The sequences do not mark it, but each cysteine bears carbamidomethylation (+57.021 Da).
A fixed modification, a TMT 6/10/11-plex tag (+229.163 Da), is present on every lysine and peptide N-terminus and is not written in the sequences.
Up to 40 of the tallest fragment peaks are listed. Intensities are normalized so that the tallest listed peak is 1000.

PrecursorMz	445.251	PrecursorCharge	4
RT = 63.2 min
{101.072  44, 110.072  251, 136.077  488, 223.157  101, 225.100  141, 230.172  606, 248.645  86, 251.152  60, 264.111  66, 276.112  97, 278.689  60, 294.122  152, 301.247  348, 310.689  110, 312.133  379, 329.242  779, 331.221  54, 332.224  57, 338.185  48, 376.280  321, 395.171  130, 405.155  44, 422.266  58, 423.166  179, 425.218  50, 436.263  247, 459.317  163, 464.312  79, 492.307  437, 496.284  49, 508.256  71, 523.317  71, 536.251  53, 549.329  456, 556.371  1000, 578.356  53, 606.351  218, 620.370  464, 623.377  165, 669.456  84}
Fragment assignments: 101.072: immonium Q, 110.072: immonium H, 136.077: immonium Y, 223.157: internal HI-CO, 225.100: internal SH, 230.172: whole tag, 251.152: internal HI, 278.689: y3-CH4SO++, 294.122: internal SSH-H2O, 301.247: a1, 310.689: y3++, 312.133: internal SSH, 329.242: b1, 338.185: internal SHI, 376.280: y1, 425.218: internal SSHI, 459.317: y2-CH4SO, 464.312: a2, 492.307: b2, 523.317: y2, 549.329: b3, 556.371: y3-CH4SO, 578.356: a4, 606.351: b4, 620.370: y3, 669.456: y4-CH4SO
Rank 1: VYGGQSSHIPM[Oxidation]K
Est. probability: 99%
Mods: oxidation on M11; Formula: C73[13C]8H130N18[15N]2O22S; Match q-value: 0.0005; Source protein: Protein translocase subunit SecY (secY, B8G1Y6); Location: 249-260; Taxon: Desulfitobacterium hafniense; Residues whose order the peaks leave open: Q5-I9

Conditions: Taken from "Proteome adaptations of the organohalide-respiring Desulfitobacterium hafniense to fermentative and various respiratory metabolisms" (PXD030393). Sample organism: Desulfitobacterium hafniense DCB-2. Conditions of this sample: strain: DCB-2; material: cells; extract: OFF-Gel peptide fraction; fraction: 12. The protease here was trypsin. Note that the data were acquired on Orbitrap Fusion Lumos with HCD fragmentation.